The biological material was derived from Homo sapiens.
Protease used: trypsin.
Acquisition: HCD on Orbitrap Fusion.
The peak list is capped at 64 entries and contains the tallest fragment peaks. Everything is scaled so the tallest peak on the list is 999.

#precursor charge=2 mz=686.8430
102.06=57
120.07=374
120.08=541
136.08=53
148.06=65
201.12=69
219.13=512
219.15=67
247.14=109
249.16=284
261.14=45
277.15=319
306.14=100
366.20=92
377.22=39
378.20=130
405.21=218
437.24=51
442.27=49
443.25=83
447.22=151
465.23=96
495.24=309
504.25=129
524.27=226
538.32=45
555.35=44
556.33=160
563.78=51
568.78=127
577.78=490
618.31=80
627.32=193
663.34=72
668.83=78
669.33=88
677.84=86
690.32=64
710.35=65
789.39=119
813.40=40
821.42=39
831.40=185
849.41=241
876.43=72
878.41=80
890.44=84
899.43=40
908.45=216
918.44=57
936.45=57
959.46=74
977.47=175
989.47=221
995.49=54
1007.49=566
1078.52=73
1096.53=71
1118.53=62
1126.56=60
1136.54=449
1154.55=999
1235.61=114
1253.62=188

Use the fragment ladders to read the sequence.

With m/z 686.8430 and charge 2+, the precursor has a neutral mass of 1371.671 Da.

In the y series, reading runs from the C-terminus and begins at water plus a proton (19.018):
y1 120.07: +101.05 = T
y2 219.13: +99.06 = V
y3 366.20: +147.07 = F
y4 437.24: +71.04 = A
y5 524.27: +87.03 = S
y6 710.35: +186.08 = W
y8 908.45: +198.10 = a gap that may be P + T (this step gives no order)
y9 995.49: +87.04 = S
y10 1096.53: +101.04 = T
MH+ minus the last y ion: 276.15 = a gap that may be L/I + Y (this step gives no order)

b ions: N-terminus first, starting mass one proton (1.007):
b2 277.15: +276.14 = a gap that may be L/I + Y (this step gives no order)
b3 378.20: +101.05 = T
b4 465.23: +87.03 = S
b6 663.34: +198.11 = a gap that may be P + T (this step gives no order)
b7 849.41: +186.07 = W
b8 936.45: +87.04 = S
b9 1007.49: +71.04 = A
b10 1154.55: +147.06 = F
b11 1253.62: +99.07 = V
Interval from the last b ion to the full peptide (MH+ less H2O): 101.05 = T

What the steps support is <gap 276.14>TS<gap 198.11>WSAFVT; they leave the rest open.

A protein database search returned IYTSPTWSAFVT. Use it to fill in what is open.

IY accounts for the 276.14 gap (calc. 276.147).
PT accounts for the 198.11 gap (calc. 198.100).
Its calculated mass is 1371.671 Da, and the precursor gives 1371.671.

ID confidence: 99%
Ion assignments: b10 1154.55; b9 1007.49; Imm-F 120.08; y2 219.13; b10-H2O 1136.54; y1 120.07; b2 277.15; a2 249.16; b7 849.41; y5 524.27; b9-H2O 989.47; internal-SAFV 405.21; y8 908.45; b11 1253.62; b7-H2O 831.40; y9-H2O 977.47; b4-H2O 447.22; b3 378.20; b11-H2O 1235.61; internal-FV 247.14; internal-SAF 306.14; b4 465.23; y3 366.20; precursor-H2O^2 677.84; y8-H2O 890.44; y10-H2O 1078.52; b6 663.34; y10 1096.53; y2-H2O 201.12; internal-FV-CO 219.15; y6 710.35; internal-PTWSAF 690.32; a10 1126.56; y1-H2O 102.06; b8-H2O 918.44; b8 936.45; y9 995.49; Imm-Y 136.08; y4 437.24; a7 821.42